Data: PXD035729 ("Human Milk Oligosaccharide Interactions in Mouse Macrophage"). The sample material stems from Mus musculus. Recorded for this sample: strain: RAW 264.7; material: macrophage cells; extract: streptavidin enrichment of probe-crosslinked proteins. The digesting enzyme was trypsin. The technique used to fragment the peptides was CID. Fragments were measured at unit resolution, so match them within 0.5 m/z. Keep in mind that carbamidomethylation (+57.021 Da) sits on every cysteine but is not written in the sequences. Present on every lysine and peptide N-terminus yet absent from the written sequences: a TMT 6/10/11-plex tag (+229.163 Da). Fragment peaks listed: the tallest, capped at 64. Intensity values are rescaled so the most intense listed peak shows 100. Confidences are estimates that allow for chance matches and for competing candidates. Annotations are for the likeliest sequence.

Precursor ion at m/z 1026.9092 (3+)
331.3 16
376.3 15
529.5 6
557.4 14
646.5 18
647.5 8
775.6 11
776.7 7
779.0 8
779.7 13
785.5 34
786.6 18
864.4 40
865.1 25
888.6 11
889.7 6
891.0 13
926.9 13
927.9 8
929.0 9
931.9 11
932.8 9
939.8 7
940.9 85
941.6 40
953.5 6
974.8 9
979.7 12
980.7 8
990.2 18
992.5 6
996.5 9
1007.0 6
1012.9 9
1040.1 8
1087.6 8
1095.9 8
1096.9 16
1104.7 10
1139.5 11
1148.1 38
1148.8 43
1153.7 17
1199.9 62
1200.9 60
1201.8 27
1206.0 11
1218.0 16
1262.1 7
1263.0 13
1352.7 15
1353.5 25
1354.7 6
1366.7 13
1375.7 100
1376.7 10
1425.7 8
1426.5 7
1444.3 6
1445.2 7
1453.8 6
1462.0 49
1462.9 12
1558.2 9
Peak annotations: {"376.3": "y1", "646.5": "y4", "775.6": "y5", "888.6": "y6", "1199.9": "y9", "779.0": "y10^2", "864.4": "y12^2", "929.0": "y13^2", "1148.1": "y17^2", "1262.1": "y19^2", "331.3": "b1", "557.4": "b3", "785.5": "b5", "1352.7": "b10", "940.9": "b13^2", "529.5": "a3", "647.5": "y4+i", "776.7": "y5+i", "786.6": "b5+i", "889.7": "y6+i"}
Candidate: TPEIDSYSTEGLKPTLLEGNVK
Probability correct: 0.99
Mods: only the fixed ones; Elemental formula: C129[13C]12H231N28[15N]3O44; Monoisotopic mass: 3077.7105 Da; Explained intensity: 37%; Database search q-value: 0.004; Protein match: ATP-dependent translocase ABCB1 (Abcb1b, P06795); Position in protein: 1013-1034; Organism: Mus musculus